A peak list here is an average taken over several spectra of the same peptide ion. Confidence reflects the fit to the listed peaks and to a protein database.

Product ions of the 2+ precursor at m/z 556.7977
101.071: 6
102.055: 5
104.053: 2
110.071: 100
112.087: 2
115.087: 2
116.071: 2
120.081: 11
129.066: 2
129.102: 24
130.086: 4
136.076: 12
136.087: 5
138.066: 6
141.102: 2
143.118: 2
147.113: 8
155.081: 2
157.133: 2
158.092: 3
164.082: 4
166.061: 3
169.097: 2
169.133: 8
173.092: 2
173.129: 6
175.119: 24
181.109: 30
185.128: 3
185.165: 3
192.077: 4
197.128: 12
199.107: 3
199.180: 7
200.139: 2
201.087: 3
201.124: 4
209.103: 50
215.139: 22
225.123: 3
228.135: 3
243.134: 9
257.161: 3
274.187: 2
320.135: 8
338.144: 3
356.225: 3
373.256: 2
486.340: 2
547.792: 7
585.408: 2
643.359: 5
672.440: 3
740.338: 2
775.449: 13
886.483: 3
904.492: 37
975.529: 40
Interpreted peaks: 175.12 y1 +R; 274.19 y2 +V; 373.26 y3 +V; 486.34 y4 +L; 585.41 y5 +V; 672.44 y6 +S; 775.45 y7 +C; 904.49 y8 +E; 975.53 y9 +A; 209.10 b2 +HA; 338.14 b3 +E; 740.34 b7; 158.09 y1-NH3; 257.16 y2-NH3; 356.23 y3-NH3; 886.48 y8-H2O; 320.14 b3-H2O; 181.11 a2; 547.79 precursor-H2O++; 173.09 int(AE-CO); 201.09 int(AE); 102.06 imm E; 110.07 imm H; 112.09 imm R-NH3
Top candidate: HAECSVLVVR (0.99)
Modified residues: none; Theoretical neutral mass: 1111.5808 Da; Intensity explained: 64%; Taxon: Escherichia coli

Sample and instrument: Organism(s): Escherichia coli. Method used for fragmentation: HCD.